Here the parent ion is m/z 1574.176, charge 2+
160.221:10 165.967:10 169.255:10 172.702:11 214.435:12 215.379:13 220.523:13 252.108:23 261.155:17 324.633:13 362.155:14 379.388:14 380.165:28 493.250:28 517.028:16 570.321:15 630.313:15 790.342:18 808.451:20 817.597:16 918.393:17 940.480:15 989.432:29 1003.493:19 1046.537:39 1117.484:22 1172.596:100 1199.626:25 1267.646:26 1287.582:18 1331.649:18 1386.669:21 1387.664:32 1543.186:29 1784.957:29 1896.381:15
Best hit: NHQLHC[Carbamidomethyl]QAGAGIVASSDEESEM[Oxidation]QEVYNK (strong, 90%)
Modified residues: carbamidomethylation on C6 and oxidation on M22
Theoretical neutral mass: 3146.3669 Da
Backbone bonds with an ion: 11 of 27
Protein match: Anthranilate synthase component 1 (Fjoh_4890, A5FA83)
Protein positions: 442-469
Order taken from the database: N1-H2, G9-A10, G11-I12, A14-Y26, N27-K28
Marked peaks: 1387.664 -> b13 isotope | 989.432 -> b8 | 493.250 -> b4 | 380.165 -> b3 | 252.108 -> b2 | 1117.484 -> b10 | 1386.669 -> b13 | 790.342 -> b6 | 1287.582 -> b12 | 918.393 -> b7 | 261.155 -> y2 | 630.313 -> b5 | 362.155 -> b3-18

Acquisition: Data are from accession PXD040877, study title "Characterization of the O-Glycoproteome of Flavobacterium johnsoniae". Sample organism: Flavobacterium johnsoniae UW101. Sample conditions: strain: UW101; material: soluble fraction; extract: SDS-PAGE gel bands, trypsin digest. Peptides were generated by digestion with trypsin. MS instrument: Orbitrap Fusion Lumos.